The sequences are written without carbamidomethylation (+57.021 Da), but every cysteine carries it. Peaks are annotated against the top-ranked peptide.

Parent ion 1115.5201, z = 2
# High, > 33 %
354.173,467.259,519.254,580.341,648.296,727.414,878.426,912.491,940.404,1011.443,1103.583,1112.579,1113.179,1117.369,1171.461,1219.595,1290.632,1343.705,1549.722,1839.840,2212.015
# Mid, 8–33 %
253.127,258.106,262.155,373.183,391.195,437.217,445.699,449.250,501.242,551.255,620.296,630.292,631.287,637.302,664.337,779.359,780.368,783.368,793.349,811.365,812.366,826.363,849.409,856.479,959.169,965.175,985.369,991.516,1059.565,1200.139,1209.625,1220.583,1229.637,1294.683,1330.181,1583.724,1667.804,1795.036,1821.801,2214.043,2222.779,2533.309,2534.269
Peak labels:
y2+	253.127
y3+	354.173
y4+	467.259
y5+	580.341
y6+	727.414
y8+	912.491
y9+	1059.565
y10+	1219.595
y11+	1290.632
y15+	1839.840
b4+	391.195
b5+	519.254
b6+	648.296
b7+	811.365
b8+	940.404
b9+	1011.443
b10+	1171.461
y4-H2O+	449.250
y11-NH3++	637.302
y13-NH3++	783.368
y15-H2O+	1821.801
b4-H2O+	373.183
b5-H2O+	501.242
b6-H2O+	630.292
b7-H2O+	793.349
int(QE)	258.106
Match: FGSVQEYEACFGQFILTPH [99%]
Modifications: only the fixed ones
Elemental formula: C103H144N24O30S
Calculated monoisotopic mass: 2229.0201 Da
Error: +2.5 ppm
Protein: Multifunctional protein CAD (Cad, B2RQC6)
Position in protein: 2152-2170
Organism: Mus musculus
Measured neutral mass: 2229.026 Da
Specificity: one end was not made by the enzyme
Order taken from the database: F1-V4, G12-Q13, P18-H19

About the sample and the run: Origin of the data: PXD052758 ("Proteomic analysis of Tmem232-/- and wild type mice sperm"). Organism(s): Mus musculus. The digestion used trypsin. The experiment used timsTOF Pro as its mass spectrometer. Where isotope peaks gave a fragment's charge, it was converted to its singly charged m/z.